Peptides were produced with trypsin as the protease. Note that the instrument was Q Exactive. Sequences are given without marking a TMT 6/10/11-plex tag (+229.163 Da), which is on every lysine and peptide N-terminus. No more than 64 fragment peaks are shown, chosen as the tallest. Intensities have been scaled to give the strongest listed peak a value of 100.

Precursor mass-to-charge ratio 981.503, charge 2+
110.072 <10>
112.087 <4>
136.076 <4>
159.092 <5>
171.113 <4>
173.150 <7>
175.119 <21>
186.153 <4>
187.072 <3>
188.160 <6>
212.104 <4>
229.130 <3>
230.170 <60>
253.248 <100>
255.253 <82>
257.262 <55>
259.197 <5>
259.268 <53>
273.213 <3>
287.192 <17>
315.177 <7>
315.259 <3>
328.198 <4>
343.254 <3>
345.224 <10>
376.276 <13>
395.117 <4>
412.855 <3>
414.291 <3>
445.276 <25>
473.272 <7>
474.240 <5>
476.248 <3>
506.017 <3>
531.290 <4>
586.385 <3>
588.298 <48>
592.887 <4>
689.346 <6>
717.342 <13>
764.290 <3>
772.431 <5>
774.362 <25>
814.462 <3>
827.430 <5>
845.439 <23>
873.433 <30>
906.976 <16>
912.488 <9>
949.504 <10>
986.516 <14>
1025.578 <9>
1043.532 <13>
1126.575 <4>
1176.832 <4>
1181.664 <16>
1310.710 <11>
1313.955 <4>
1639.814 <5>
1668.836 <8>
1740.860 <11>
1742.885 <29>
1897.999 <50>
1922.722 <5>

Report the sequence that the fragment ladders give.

The precursor sits at m/z 981.503 with charge 2+, so the neutral mass is 1960.991 Da.

The y series goes from the C-terminus, and its starting value is water plus a proton (19.018):
y1 175.119: +156.101 = R
y3 345.224: +170.105 = possibly A + V, or G + L/I (order not shown)
y 531.290: +186.066 = possibly W, or A + D, or E + G (order not shown)
y 772.431: +241.141 = possibly L/I + Q (order not shown)
Remainder from the last y ion to MH+: 1189.57 = residues left unassigned

b ions: N-terminus first, starting mass one proton (1.007):
b1 287.192: +286.185 = G with the terminal +229.16
b2 473.272: +186.080 = W
b3 588.298: +115.026 = D
b4 717.342: +129.044 = E
b5 774.362: +57.020 = G
b6 873.433: +99.071 = V
b7 986.516: +113.083 = L/I
b8 1043.532: +57.016 = G

The complement of y 772.431 lies 147.04 from b 1043.532: M(+15.99)

The steps fix GWDEGVLGM(+15.99)(241.141 Da)(186.066 Da)(170.105 Da)R, where a mass stands for residues that they leave open. L stands for leucine or isoleucine, which have the same mass.

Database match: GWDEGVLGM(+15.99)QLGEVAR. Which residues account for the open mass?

241.141: QL, 241.143 by calculation
186.066: GE, 186.064 by calculation
170.105: VA, 170.106 by calculation
Calculated mass 1960.988 Da; observed 1960.991 Da.

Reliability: 99%
Peaks accounted for: 112.087 is Imm-R-NH3, 159.092 is Imm-W, 175.119 is y(1)+, 229.130 is y(2)-NH3+, 230.170 is intact tag, 259.197 is a(1)+, 287.192 is b(1)+, 328.198 is y(3)-NH3+, 345.224 is y(3)+, 445.276 is a(2)+, 473.272 is b(2)+, 531.290 is y(5)+, 588.298 is b(3)+, 689.346 is a(4)+, 717.342 is b(4)+, 772.431 is y(7)+, 774.362 is b(5)+, 845.439 is a(6)+, 873.433 is b(6)+, 912.488 is y(9)-CH4SO+, 949.504 is precursor-CH4SO++, 986.516 is b(7)+, 1025.578 is y(10)-CH4SO+, 1043.532 is b(8)+, 1126.575 is b(9)-CH4SO+, 1181.664 is y(12)-CH4SO+, 1310.710 is y(13)-CH4SO+